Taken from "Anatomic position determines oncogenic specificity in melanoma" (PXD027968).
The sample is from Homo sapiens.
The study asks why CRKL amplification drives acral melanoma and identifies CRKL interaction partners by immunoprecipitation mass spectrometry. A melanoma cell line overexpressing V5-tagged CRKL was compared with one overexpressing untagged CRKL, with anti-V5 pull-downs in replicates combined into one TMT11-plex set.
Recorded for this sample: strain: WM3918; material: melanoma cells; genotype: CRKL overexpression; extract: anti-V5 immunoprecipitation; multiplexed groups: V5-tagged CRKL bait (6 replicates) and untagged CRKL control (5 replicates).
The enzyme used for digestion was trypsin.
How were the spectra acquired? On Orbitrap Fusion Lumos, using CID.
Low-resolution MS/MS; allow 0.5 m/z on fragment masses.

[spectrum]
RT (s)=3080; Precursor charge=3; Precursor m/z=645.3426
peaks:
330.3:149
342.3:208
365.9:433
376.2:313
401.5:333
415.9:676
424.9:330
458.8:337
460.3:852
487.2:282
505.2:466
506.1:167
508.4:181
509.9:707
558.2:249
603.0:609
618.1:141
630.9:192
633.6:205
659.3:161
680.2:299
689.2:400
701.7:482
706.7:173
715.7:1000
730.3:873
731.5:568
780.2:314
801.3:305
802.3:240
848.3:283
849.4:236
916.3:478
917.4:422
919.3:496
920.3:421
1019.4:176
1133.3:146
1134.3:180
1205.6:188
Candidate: (tmt)-GETTTEAVDAAT(-h2o)AEK(tmt)
Conf.: possible, 55%
Other contenders: (tmt)-GETTTEAVDAATAE(-h2o)K(tmt) [unlikely, 20%]
These differ only in where the modification sits.
Interpreted peaks, taking the likeliest candidate: 376.2: y1 | 505.2: y2 | 659.3: y4 | 330.3: y4^2 | 730.3: y5 | 801.3: y6 | 916.3: y7 | 458.8: y7^2 | 508.4: y8^2 | 618.1: b4 | 848.3: b6 | 919.3: b7 | 460.3: b7^2 | 509.9: b8^2 | 1133.3: b9 | 603.0: b10^2 | 680.2: b12^2 | 715.7: b13^2 | 780.2: b14^2 | 487.2: y2-18 | 558.2: y3-18 or b9-18^2 | 506.1: y2 isotope